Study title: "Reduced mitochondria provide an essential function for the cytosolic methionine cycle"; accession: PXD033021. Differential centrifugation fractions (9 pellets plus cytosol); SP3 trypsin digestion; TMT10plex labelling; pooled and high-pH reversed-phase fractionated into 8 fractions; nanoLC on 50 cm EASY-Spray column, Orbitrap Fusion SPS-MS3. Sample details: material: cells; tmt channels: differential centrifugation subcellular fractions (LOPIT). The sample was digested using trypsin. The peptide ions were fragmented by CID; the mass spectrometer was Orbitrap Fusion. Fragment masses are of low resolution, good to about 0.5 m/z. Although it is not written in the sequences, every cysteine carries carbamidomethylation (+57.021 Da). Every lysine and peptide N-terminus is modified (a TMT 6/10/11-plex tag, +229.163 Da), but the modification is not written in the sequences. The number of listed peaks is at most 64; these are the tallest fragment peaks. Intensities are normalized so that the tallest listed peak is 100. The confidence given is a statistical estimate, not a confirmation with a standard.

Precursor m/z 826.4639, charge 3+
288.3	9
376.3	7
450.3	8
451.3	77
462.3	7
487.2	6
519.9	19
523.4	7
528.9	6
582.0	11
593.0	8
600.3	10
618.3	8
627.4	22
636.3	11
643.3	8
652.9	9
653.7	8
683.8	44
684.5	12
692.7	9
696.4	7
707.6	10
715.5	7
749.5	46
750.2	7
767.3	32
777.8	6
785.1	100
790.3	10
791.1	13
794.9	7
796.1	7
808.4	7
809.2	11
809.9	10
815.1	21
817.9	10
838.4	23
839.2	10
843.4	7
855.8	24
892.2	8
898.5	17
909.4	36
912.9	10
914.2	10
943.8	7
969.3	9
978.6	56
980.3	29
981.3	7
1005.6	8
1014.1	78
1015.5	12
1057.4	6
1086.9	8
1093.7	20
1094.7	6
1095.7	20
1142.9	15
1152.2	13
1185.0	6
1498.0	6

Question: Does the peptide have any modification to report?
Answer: None.

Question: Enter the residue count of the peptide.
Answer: The peptide is 22 residues long.

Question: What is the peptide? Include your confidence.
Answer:
- ASVLGQLSAQSILAAANMAYLR, probability 99%

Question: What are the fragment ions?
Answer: 288.3 -> y2 +LR, 451.3 -> y3 +Y, 767.3 -> y6 +NMA, 838.4 -> y7 +A, 909.4 -> y8 +A, 980.3 -> y9 +A, 1093.7 -> y10 +L, 790.3 -> y15²⁺, 487.2 -> b3 +ASV, 600.3 -> b4 +L, 898.5 -> b7 +GQL, 593.0 -> b10²⁺ +SAQ, 692.7 -> b12²⁺ +SI, 1498.0 -> b13 +L, 749.5 -> b13²⁺, 785.1 -> b14²⁺ +A, 855.8 -> b16²⁺ +AA, 912.9 -> b17²⁺ +N, 978.6 -> b18²⁺ +M, 1014.1 -> b19²⁺ +A, 1095.7 -> b20²⁺ +Y, 1152.2 -> b21²⁺ +L, 750.2 -> y6-NH3, 627.4 -> b11-H2O²⁺, 683.8 -> b12-H2O²⁺, 636.3 -> b11²⁺ or y5-NH3, 839.2 -> y7 isotope, 981.3 -> y9 isotope, 1094.7 -> y10 isotope

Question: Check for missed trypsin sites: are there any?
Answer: Zero.

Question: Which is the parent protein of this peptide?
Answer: CUB domain-containing protein (PAPYR_7371, A0ABQ8UIG3), residues 795 to 816.

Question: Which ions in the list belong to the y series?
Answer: y2, y3, y6, y7, y8, y9, y10 and y15.